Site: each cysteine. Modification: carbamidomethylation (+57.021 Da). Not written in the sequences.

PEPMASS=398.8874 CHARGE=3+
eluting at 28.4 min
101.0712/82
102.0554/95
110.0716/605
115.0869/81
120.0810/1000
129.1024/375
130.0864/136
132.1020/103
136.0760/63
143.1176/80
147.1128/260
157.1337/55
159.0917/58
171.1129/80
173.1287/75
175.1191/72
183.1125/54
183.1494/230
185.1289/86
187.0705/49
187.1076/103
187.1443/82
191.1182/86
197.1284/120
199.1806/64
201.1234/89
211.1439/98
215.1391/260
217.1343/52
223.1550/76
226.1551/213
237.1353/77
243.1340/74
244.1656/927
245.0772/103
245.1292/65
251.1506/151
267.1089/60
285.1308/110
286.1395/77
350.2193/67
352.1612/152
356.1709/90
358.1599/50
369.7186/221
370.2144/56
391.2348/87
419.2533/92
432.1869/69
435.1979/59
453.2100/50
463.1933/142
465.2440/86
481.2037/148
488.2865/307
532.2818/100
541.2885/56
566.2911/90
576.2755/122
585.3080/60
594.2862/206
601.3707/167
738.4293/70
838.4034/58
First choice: LEDVHLPFPK, confident, 99%
Molecular formula: C57H87N13O15
Theoretical neutral mass: 1193.6445 Da
Mass error: -3.4 ppm
Share of listed intensity explained: 75%
Bond coverage: 9 of 9
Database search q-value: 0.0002
Protein match: Protein arginine N-methyltransferase 1 (HMT1, P38074)
Protein positions: 116-125
Annotated peaks: 102.0554 = immonium E, 110.0716 = immonium H, 120.0810 = immonium F, 129.1024 = y1-H2O+, 130.0864 = y1-NH3+, 147.1128 = y1+, 183.1494 = internal LP-CO, 211.1439 = internal LP, 215.1391 = a2+, 217.1343 = internal PF-CO, 223.1550 = internal HL-CO, 226.1551 = y2-H2O+, 237.1353 = internal VH, 243.1340 = b2+, 244.1656 = y2+, 245.0772 = internal ED, 245.1292 = internal PF, 251.1506 = internal HL, 350.2193 = internal VHL, 352.1612 = internal DVH, 358.1599 = b3+, 369.7186 = y6++, 391.2348 = y3+, 419.2533 = y7++, 465.2440 = internal DVHL, 481.2037 = internal EDVH, 488.2865 = y4+, 532.2818 = y9-H2O++, 541.2885 = y9++, 566.2911 = a5+, 576.2755 = b5-H2O+, 594.2862 = b5+, 601.3707 = y5+, 738.4293 = y6+

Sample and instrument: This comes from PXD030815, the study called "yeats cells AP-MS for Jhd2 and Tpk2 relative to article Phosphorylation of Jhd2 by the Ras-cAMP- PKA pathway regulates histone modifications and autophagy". Sample source (organism): Saccharomyces cerevisiae. The sample: material: affinity-purified protein complexes from cell lysate; medium: YPD rich medium; time: grown to OD600 1.0; extract: anti-FLAG or IgG bead affinity purification, on-bead trypsin digest. Protease: trypsin. Spectra from Q Exactive HF, fragmentation method HCD.